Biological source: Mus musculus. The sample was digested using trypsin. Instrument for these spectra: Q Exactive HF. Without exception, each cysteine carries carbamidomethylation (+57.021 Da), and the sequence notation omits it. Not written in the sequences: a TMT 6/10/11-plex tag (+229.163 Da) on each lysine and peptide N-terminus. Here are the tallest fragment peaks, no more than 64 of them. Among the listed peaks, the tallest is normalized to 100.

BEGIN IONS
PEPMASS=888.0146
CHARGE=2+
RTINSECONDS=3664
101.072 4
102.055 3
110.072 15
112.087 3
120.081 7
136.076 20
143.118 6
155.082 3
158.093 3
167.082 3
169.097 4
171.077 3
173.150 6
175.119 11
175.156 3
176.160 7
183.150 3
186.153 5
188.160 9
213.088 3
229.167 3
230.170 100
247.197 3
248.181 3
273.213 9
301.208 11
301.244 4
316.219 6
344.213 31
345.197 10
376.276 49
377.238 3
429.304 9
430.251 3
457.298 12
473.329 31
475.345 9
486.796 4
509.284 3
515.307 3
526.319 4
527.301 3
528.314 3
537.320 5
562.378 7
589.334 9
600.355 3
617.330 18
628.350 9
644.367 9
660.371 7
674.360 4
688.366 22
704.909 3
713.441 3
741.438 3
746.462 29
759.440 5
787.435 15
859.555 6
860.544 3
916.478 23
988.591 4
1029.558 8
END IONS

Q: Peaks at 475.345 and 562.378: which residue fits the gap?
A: The gap amounts to 87.033; the matching residue is serine (S) at residue mass 87.032.

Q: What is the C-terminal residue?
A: K (lysine).

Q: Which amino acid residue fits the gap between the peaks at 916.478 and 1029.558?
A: Delta = 113.080; match: leucine or isoleucine (L/I) (residue mass 113.084).

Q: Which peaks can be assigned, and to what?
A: 102.055 imm(E); 230.170 tag ion; 316.219 a1; 344.213 b1; 376.276 y1; 429.304 a2; 457.298 b2; 475.345 y2; 562.378 y3; 589.334 a3; 617.330 b3; 660.371 a4; 688.366 b4; 746.462 y5; 759.440 a5; 787.435 b5; 916.478 b6; 988.591 y7; 1029.558 b7

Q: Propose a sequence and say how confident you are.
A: NLCAVELPSSVK
Estimated confidence: 99%
Next best: n/a